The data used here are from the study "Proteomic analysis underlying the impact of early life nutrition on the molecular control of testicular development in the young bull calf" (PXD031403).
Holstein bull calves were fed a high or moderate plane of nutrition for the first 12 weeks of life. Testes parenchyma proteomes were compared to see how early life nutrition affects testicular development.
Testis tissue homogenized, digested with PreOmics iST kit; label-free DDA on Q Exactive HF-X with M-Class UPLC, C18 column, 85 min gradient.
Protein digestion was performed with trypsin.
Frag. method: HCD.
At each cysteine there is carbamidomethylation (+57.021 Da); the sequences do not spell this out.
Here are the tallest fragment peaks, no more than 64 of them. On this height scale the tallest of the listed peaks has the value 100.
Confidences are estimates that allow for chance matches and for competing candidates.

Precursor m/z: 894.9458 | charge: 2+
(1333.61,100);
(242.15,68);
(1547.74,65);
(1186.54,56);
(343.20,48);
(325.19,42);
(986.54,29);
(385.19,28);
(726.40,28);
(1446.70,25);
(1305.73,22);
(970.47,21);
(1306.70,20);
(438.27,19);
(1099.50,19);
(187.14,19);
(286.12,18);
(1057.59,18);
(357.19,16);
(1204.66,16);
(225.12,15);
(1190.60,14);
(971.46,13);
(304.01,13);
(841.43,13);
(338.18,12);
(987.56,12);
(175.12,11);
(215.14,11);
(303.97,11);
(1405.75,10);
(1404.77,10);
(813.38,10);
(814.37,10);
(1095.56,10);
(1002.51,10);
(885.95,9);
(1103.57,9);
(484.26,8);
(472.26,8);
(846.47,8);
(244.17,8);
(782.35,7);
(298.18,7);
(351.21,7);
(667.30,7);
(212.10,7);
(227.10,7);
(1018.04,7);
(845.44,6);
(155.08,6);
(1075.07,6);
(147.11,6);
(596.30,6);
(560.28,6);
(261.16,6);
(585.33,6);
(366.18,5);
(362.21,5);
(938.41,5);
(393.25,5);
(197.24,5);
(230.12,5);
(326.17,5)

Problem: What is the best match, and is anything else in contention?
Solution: IQTIFSEEDFQLYR (99%)

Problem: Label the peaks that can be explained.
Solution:
175.12  y1+
187.14  int. TI-CO
215.14  int. TI
225.12  b2-NH3+
242.15  b2+
261.16  int. IF
325.19  b3-H2O+
326.17  b3-NH3+
338.18  y2+
343.20  b3+
362.21  int. TIF
438.27  b4-H2O+
585.33  b5-H2O+
667.30  y10++
726.40  y5+
841.43  y6+
885.95  parent-H2O++
970.47  y7+
1099.50  y8+
1186.54  y9+
1333.61  y10+
1446.70  y11+
1547.74  y12+